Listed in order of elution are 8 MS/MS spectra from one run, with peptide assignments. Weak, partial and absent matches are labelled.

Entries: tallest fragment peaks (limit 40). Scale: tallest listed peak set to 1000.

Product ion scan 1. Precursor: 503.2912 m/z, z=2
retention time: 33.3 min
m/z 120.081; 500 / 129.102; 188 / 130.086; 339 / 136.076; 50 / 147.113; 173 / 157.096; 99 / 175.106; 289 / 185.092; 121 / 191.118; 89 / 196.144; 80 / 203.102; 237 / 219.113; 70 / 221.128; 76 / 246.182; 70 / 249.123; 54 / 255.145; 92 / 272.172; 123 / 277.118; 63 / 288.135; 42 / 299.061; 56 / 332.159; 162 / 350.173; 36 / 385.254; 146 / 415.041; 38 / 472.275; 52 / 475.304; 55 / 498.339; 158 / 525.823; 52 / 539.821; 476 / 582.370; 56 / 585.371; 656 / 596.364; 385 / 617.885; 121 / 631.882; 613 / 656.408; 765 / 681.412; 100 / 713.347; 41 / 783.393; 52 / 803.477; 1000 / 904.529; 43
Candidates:
- TTFASLLPR (very strong, 99%)
PTMs: none; Formula: C46H76N12O13; Bond coverage: 7 of 8; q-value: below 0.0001; Order taken from the database: P8-R9
Marked peaks:
m/z 120.081; 500 = imm F / 129.102; 188 = unknown / 130.086; 339 = unknown / 136.076; 50 = unknown / 147.113; 173 = unknown / 157.096; 99 = unknown / 175.106; 289 = a2 / 185.092; 121 = b2-H2O / 191.118; 89 = FA-CO internal / 196.144; 80 = unknown / 203.102; 237 = b2 / 219.113; 70 = FA internal / 221.128; 76 = TF-CO internal / 246.182; 70 = unknown / 249.123; 54 = TF internal / 255.145; 92 = y2-NH3 / 272.172; 123 = y2 / 277.118; 63 = unknown / 288.135; 42 = unknown / 299.061; 56 = unknown / 332.159; 162 = b3-H2O / 350.173; 36 = b3 / 385.254; 146 = y3 / 415.041; 38 = unknown / 472.275; 52 = unknown / 475.304; 55 = unknown / 498.339; 158 = y4 / 525.823; 52 = unknown / 539.821; 476 = unknown / 582.370; 56 = unknown / 585.371; 656 = y5 / 596.364; 385 = unknown / 617.885; 121 = unknown / 631.882; 613 = unknown / 656.408; 765 = y6 / 681.412; 100 = unknown / 713.347; 41 = unknown / 783.393; 52 = unknown / 803.477; 1000 = y7 / 904.529; 43 = y8

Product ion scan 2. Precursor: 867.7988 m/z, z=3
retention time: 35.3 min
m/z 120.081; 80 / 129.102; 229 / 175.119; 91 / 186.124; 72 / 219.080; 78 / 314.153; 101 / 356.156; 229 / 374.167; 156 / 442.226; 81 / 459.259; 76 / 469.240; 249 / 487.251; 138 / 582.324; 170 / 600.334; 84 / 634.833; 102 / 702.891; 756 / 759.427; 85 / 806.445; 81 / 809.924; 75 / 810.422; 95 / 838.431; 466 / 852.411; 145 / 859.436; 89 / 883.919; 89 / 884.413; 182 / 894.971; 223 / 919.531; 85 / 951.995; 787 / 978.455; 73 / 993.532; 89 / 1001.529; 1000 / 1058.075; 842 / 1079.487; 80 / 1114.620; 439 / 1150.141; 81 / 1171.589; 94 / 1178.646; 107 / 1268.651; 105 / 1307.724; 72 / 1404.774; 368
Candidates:
- SGTGALLVNLGTVTREQGAAMQTAVR (strong, 90%)
PTMs: none; Formula: C108H189N35O37S; Bond coverage: 10 of 25; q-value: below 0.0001; Order taken from the database: S1-T3, T12-V25
Marked peaks:
m/z 120.081; 80 = unknown / 129.102; 229 = unknown / 175.119; 91 = y1 / 186.124; 72 = unknown / 219.080; 78 = unknown / 314.153; 101 = unknown / 356.156; 229 = b5-H2O / 374.167; 156 = b5 / 442.226; 81 = unknown / 459.259; 76 = a6 / 469.240; 249 = b6-H2O / 487.251; 138 = b6 / 582.324; 170 = b7-H2O / 600.334; 84 = b7 / 634.833; 102 = unknown / 702.891; 756 = unknown / 759.427; 85 = unknown / 806.445; 81 = unknown / 809.924; 75 = y15++ / 810.422; 95 = y15++ M+1 / 838.431; 466 = y16++ / 852.411; 145 = unknown / 859.436; 89 = unknown / 883.919; 89 = unknown / 884.413; 182 = unknown / 894.971; 223 = y17++ / 919.531; 85 = unknown / 951.995; 787 = y18++ / 978.455; 73 = unknown / 993.532; 89 = unknown / 1001.529; 1000 = y19++ / 1058.075; 842 = y20++ / 1079.487; 80 = unknown / 1114.620; 439 = y21++ / 1150.141; 81 = y22++ / 1171.589; 94 = unknown / 1178.646; 107 = y23++ / 1268.651; 105 = unknown / 1307.724; 72 = unknown / 1404.774; 368 = unknown
Likely co-fragmented peptide: MSIPSTSLLVDSMVKK/2 at m/z 868.48, with 219.080: b2 | 806.445: y7 | 919.531: y8 | 1307.724: y12 | 1404.774: y13

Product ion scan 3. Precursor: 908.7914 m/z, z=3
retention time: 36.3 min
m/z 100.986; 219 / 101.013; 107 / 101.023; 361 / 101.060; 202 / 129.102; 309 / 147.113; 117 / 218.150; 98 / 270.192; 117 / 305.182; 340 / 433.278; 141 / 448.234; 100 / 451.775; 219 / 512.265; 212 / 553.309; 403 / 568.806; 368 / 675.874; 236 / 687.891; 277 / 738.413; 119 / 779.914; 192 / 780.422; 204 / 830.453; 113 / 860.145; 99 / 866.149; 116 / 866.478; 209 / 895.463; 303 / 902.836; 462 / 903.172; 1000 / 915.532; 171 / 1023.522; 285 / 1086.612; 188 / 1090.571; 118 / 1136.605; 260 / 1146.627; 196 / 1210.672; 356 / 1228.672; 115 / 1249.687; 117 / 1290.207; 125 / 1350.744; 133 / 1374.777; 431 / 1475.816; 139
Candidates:
- DLPPRTEEEVYAKMEGIQSQLYK (weak, 60%)
- something unlisted (weak, 40%)
Marked peaks:
m/z 100.986; 219 = unknown / 101.013; 107 = unknown / 101.023; 361 = unknown / 101.060; 202 = unknown / 129.102; 309 = y1-H2O / 147.113; 117 = y1 / 218.150; 98 = unknown / 270.192; 117 = unknown / 305.182; 340 = unknown / 433.278; 141 = unknown / 448.234; 100 = unknown / 451.775; 219 = unknown / 512.265; 212 = unknown / 553.309; 403 = unknown / 568.806; 368 = unknown / 675.874; 236 = unknown / 687.891; 277 = unknown / 738.413; 119 = unknown / 779.914; 192 = y13++ / 780.422; 204 = y13++ M+1 / 830.453; 113 = unknown / 860.145; 99 = unknown / 866.149; 116 = unknown / 866.478; 209 = unknown / 895.463; 303 = unknown / 902.836; 462 = unknown / 903.172; 1000 = unknown / 915.532; 171 = unknown / 1023.522; 285 = unknown / 1086.612; 188 = unknown / 1090.571; 118 = unknown / 1136.605; 260 = unknown / 1146.627; 196 = unknown / 1210.672; 356 = unknown / 1228.672; 115 = unknown / 1249.687; 117 = unknown / 1290.207; 125 = unknown / 1350.744; 133 = unknown / 1374.777; 431 = unknown / 1475.816; 139 = unknown
Likely co-fragmented peptide: RIPADQVDQLLTPIFDREAIKSAK/3 at m/z 908.84, with 218.150: y2 | 270.192: b2 | 305.182: y3 | 433.278: y4 | 553.309: b5 | 895.463: b8 | 1023.522: b9 | 1136.605: b10 | 1249.687: b11 | 1350.744: b12 | 1374.777: y12 | 1475.816: y13

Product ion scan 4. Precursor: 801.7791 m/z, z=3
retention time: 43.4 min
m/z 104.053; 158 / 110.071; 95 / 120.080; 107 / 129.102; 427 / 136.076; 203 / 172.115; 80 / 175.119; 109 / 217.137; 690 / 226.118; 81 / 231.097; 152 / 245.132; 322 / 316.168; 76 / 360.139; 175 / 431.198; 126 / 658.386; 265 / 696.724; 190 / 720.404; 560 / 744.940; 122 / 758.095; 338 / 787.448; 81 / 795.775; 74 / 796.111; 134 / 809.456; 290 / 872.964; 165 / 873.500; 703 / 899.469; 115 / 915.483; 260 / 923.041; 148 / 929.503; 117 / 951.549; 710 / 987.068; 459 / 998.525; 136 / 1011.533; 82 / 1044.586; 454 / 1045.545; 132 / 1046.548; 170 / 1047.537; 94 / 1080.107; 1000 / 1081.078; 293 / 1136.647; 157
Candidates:
- MLADAGVKEVTLLGQIVNRYGR (strong, 90%)
PTMs: none; Formula: C105H179N31O31S; Bond coverage: 10 of 21; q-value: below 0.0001; Order taken from the database: V10-G21
Marked peaks:
m/z 104.053; 158 = imm M / 110.071; 95 = unknown / 120.080; 107 = unknown / 129.102; 427 = unknown / 136.076; 203 = imm Y / 172.115; 80 = unknown / 175.119; 109 = y1 / 217.137; 690 = a2 / 226.118; 81 = unknown / 231.097; 152 = unknown / 245.132; 322 = b2 / 316.168; 76 = b3 / 360.139; 175 = unknown / 431.198; 126 = b4 / 658.386; 265 = unknown / 696.724; 190 = y19+++ / 720.404; 560 = y20+++ / 744.940; 122 = y13++ / 758.095; 338 = y21+++ / 787.448; 81 = unknown / 795.775; 74 = p-H2O+++ / 796.111; 134 = p-NH3+++ / 809.456; 290 = y14++ / 872.964; 165 = unknown / 873.500; 703 = y15++ / 899.469; 115 = unknown / 915.483; 260 = unknown / 923.041; 148 = y16++ / 929.503; 117 = unknown / 951.549; 710 = y17++ / 987.068; 459 = y18++ / 998.525; 136 = unknown / 1011.533; 82 = unknown / 1044.586; 454 = y19++ / 1045.545; 132 = y9-NH3 / 1046.548; 170 = y9-NH3 M+1 / 1047.537; 94 = unknown / 1080.107; 1000 = y20++ / 1081.078; 293 = unknown / 1136.647; 157 = y21++

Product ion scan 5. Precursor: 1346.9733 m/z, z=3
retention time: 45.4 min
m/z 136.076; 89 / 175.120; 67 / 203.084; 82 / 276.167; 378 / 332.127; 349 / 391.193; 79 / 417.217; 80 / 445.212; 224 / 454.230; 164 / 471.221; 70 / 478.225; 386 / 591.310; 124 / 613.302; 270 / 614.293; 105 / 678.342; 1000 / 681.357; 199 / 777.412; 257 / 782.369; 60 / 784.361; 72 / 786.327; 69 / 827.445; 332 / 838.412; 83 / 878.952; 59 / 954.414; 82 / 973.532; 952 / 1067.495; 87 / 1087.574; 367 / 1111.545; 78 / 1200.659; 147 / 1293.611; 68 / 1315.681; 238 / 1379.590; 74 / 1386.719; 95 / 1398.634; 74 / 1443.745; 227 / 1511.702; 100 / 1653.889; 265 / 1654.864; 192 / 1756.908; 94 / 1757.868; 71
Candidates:
- MAELPAPQSSVDGDITTYDYQCPLGADLNPVVSISDTR (very strong, 99%)
PTMs: none; Formula: C173H272N44O63S2; Bond coverage: 23 of 37; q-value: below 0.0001; Order taken from the database: M1-A2, P5-A6, P7-Q8, S9-V11, D12-D14, T16-Q21, P23-L24, P30-V31
Marked peaks:
m/z 136.076; 89 = imm Y / 175.120; 67 = y1 / 203.084; 82 = b2 / 276.167; 378 = y2 / 332.127; 349 = b3 / 391.193; 79 = y3 / 417.217; 80 = a4 / 445.212; 224 = b4 / 454.230; 164 = PLGAD internal / 471.221; 70 = unknown / 478.225; 386 = y4 / 591.310; 124 = y5 / 613.302; 270 = b6 / 614.293; 105 = unknown / 678.342; 1000 = y6 / 681.357; 199 = unknown / 777.412; 257 = y7 / 782.369; 60 = unknown / 784.361; 72 = unknown / 786.327; 69 = unknown / 827.445; 332 = y16++ / 838.412; 83 = b8 / 878.952; 59 = y17++ / 954.414; 82 = unknown / 973.532; 952 = y9 / 1067.495; 87 = unknown / 1087.574; 367 = y10 / 1111.545; 78 = b11 / 1200.659; 147 = y11 / 1293.611; 68 = unknown / 1315.681; 238 = y12 / 1379.590; 74 = unknown / 1386.719; 95 = y13 / 1398.634; 74 = b14 / 1443.745; 227 = y14 / 1511.702; 100 = b15 / 1653.889; 265 = y16 / 1654.864; 192 = unknown / 1756.908; 94 = unknown / 1757.868; 71 = unknown

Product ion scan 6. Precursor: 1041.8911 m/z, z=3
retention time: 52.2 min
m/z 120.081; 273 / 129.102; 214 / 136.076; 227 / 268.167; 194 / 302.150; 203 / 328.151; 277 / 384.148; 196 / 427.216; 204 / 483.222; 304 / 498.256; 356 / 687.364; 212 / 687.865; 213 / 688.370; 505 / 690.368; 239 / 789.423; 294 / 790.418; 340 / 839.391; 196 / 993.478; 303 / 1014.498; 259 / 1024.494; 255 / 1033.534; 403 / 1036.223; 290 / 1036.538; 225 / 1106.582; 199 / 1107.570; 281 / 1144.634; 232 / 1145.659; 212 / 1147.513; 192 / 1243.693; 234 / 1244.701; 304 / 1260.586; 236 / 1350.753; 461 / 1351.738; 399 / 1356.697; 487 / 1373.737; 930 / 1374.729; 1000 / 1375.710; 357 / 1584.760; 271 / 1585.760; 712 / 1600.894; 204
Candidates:
- MNIQPKITPVLDPGFVPAVLWNQAFEAK (weak, 60%)
- something unlisted (weak, 40%)
Marked peaks:
m/z 120.081; 273 = imm F / 129.102; 214 = y1-H2O / 136.076; 227 = unknown / 268.167; 194 = VPA internal / 302.150; 203 = PGF internal / 328.151; 277 = unknown / 384.148; 196 = unknown / 427.216; 204 = unknown / 483.222; 304 = unknown / 498.256; 356 = unknown / 687.364; 212 = y12++ / 687.865; 213 = y12++ M+1 / 688.370; 505 = unknown / 690.368; 239 = unknown / 789.423; 294 = unknown / 790.418; 340 = unknown / 839.391; 196 = unknown / 993.478; 303 = y8 / 1014.498; 259 = unknown / 1024.494; 255 = unknown / 1033.534; 403 = unknown / 1036.223; 290 = p-NH3+++ / 1036.538; 225 = unknown / 1106.582; 199 = y9 / 1107.570; 281 = unknown / 1144.634; 232 = unknown / 1145.659; 212 = unknown / 1147.513; 192 = unknown / 1243.693; 234 = unknown / 1244.701; 304 = unknown / 1260.586; 236 = unknown / 1350.753; 461 = b12 / 1351.738; 399 = unknown / 1356.697; 487 = y12-NH3 / 1373.737; 930 = y12 / 1374.729; 1000 = y25-NH3++ / 1375.710; 357 = unknown / 1584.760; 271 = unknown / 1585.760; 712 = unknown / 1600.894; 204 = unknown

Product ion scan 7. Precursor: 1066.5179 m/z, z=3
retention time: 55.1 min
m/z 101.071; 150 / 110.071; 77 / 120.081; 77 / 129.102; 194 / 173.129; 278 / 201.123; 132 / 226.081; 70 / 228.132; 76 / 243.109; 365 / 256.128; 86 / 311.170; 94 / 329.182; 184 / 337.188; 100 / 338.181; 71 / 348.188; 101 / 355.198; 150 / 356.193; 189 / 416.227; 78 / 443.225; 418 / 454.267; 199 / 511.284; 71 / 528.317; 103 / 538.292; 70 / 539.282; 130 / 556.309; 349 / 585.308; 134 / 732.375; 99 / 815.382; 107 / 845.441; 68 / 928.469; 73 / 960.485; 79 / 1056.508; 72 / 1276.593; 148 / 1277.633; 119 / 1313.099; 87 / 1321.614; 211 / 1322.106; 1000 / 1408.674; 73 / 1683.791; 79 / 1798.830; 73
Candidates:
- TVQNIPASVVMFIDSSTMGYQICNHINSK (strong, 90%)
PTMs: none; Formula: C138H221N37O44S3; Bond coverage: 7 of 28; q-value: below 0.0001; Order taken from the database: T1-V2, P6-Q21, C23-I26, N27-K29
Marked peaks:
m/z 101.071; 150 = imm Q / 110.071; 77 = imm H / 120.081; 77 = imm F / 129.102; 194 = y1-H2O / 173.129; 278 = a2 / 201.123; 132 = b2 / 226.081; 70 = unknown / 228.132; 76 = VQ internal / 243.109; 365 = QN internal / 256.128; 86 = PAS internal / 311.170; 94 = b3-H2O / 329.182; 184 = b3 / 337.188; 100 = unknown / 338.181; 71 = unknown / 348.188; 101 = y3 / 355.198; 150 = PASV internal / 356.193; 189 = QNI internal / 416.227; 78 = unknown / 443.225; 418 = b4 / 454.267; 199 = PASVV internal / 511.284; 71 = unknown / 528.317; 103 = a5 / 538.292; 70 = b5-H2O / 539.282; 130 = b5-NH3 / 556.309; 349 = b5 / 585.308; 134 = PASVVM internal / 732.375; 99 = unknown / 815.382; 107 = y7 / 845.441; 68 = unknown / 928.469; 73 = y8 / 960.485; 79 = unknown / 1056.508; 72 = unknown / 1276.593; 148 = unknown / 1277.633; 119 = unknown / 1313.099; 87 = y24-NH3++ / 1321.614; 211 = y24++ / 1322.106; 1000 = unknown / 1408.674; 73 = unknown / 1683.791; 79 = unknown / 1798.830; 73 = unknown

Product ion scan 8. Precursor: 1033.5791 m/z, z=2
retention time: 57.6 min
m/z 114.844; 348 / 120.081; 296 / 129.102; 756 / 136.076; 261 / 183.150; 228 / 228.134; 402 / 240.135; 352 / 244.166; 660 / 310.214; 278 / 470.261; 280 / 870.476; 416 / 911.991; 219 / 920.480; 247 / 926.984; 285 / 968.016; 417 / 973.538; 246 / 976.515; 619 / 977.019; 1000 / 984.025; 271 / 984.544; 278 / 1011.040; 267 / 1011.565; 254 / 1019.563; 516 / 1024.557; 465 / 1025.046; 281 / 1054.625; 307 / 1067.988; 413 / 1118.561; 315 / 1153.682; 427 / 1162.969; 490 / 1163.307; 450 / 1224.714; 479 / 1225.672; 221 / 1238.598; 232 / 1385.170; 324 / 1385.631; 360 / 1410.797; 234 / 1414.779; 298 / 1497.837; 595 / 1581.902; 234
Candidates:
- STAPLVSWAVAIVDEALVPK (strong, 90%)
PTMs: none; Formula: C96H156N22O28; Bond coverage: 8 of 19; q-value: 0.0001; Order taken from the database: S1-L5, A11-I12, V13-V18, P19-K20
Marked peaks:
m/z 114.844; 348 = unknown / 120.081; 296 = unknown / 129.102; 756 = y1-H2O / 136.076; 261 = unknown / 183.150; 228 = unknown / 228.134; 402 = unknown / 240.135; 352 = unknown / 244.166; 660 = y2 / 310.214; 278 = PLV internal / 470.261; 280 = b5 / 870.476; 416 = y8 / 911.991; 219 = unknown / 920.480; 247 = unknown / 926.984; 285 = unknown / 968.016; 417 = unknown / 973.538; 246 = unknown / 976.515; 619 = unknown / 977.019; 1000 = unknown / 984.025; 271 = unknown / 984.544; 278 = unknown / 1011.040; 267 = unknown / 1011.565; 254 = unknown / 1019.563; 516 = unknown / 1024.557; 465 = p-H2O++ / 1025.046; 281 = unknown / 1054.625; 307 = y10 / 1067.988; 413 = unknown / 1118.561; 315 = unknown / 1153.682; 427 = y11 / 1162.969; 490 = unknown / 1163.307; 450 = unknown / 1224.714; 479 = y12 / 1225.672; 221 = unknown / 1238.598; 232 = unknown / 1385.170; 324 = unknown / 1385.631; 360 = unknown / 1410.797; 234 = y13 / 1414.779; 298 = unknown / 1497.837; 595 = y14 / 1581.902; 234 = unknown

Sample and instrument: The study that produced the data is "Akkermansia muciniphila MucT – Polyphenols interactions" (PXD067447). The material is from Akkermansia muciniphila ATCC BAA-835. Recorded for this sample: strain: MucT (ATCC BAA-835); material: cells; medium: basal medium; treatment: vehicle control; time: 21 h. The sample was digested using trypsin. Recorded with HCD fragmentation (instrument: Orbitrap Exploris 480).